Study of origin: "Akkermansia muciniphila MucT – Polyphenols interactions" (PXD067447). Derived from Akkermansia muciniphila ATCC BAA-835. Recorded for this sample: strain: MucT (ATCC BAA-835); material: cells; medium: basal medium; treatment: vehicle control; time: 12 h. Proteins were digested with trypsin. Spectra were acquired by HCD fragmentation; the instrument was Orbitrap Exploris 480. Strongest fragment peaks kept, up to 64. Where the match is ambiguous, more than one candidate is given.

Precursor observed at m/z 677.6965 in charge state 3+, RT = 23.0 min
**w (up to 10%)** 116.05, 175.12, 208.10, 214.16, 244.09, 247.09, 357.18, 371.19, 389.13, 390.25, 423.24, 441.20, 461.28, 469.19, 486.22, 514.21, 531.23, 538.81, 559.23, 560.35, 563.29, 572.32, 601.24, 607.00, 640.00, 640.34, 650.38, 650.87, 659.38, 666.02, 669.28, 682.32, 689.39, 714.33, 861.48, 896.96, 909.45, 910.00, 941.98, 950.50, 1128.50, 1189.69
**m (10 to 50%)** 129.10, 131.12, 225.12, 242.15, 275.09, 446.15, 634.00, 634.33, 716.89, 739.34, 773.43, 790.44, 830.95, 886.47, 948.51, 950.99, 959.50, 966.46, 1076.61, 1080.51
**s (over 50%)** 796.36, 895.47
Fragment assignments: 175.12 = y1; 390.25 = y3; 461.28 = y4; 560.35 = y5; 689.39 = y6; 790.44 = y7; 861.48 = y8; 948.51 = y9; 1076.61 = y10; 538.81 = y10 2+; 1189.69 = y11; 659.38 = y12 2+; 716.89 = y13 2+; 773.43 = y14 2+; 830.95 = y15 2+; 895.47 = y16 2+; 959.50 = y17 2+; 640.00 = y17 3+; 242.15 = b2; 371.19 = b3; 486.22 = b4; 714.33 = b6; 650.38 = y12-H2O 2+; 650.87 = y12-NH3 2+; 886.47 = y16-H2O 2+; 950.99 = y17-NH3 2+; 225.12 = b2-NH3; 469.19 = b4-NH3; 214.16 = a2; 244.09 = internal DQ; 357.18 = internal IDQ; 640.34 = y17 3+ M+1
ID: LQEDIDQIKSATEVASKR [confident]
Formula: C85H147N25O32; Monoisotopic mass: 2030.0644 Da; Precursor mass error: +1.6 ppm; Intensity explained: 55%; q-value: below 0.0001; Protein match: Uncharacterized protein (Amuc_1230, B2URH0); Position in protein: 144-161; Observed mass: 2030.068 Da; Order not shown by the fragments: S16-K17